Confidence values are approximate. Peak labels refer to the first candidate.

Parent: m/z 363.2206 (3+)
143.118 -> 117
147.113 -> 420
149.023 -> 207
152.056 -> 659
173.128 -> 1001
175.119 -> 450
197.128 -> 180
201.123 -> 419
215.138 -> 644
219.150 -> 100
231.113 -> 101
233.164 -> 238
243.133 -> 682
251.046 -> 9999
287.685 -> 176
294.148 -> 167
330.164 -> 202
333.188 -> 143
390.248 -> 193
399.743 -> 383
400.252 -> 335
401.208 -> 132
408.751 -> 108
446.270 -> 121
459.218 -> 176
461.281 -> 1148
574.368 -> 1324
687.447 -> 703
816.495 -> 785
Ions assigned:
  147.113 y(1)+ +K
  390.248 y(3)+ +SR
  461.281 y(4)+ +A
  574.368 y(5)+ +L
  287.685 y(5)++
  687.447 y(6)+ +I
  816.495 y(7)+ +E
  408.751 y(7)++
  401.208 b(4)+
  399.743 y(7)-H2O++
  330.164 int(SIE)
Call: ASIEILASRK [0.99]
Theoretical neutral mass: 1086.6397 Da
Explained intensity: 26%
Cleavages seen: 6 of 9
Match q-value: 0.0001
Taxon: Caenorhabditis elegans

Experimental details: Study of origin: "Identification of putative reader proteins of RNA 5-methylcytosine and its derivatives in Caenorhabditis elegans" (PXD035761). The sample comes from Caenorhabditis elegans. Sample conditions: material: whole worm lysate, RNA bait pulldown; time: gravid adult; medium: NGM plates with E. coli HB101. The peptides come from proteins digested with trypsin. Acquisition was done on Q Exactive. Processing: isotope clusters collapsed and converted to charge 1; other peaks left as measured.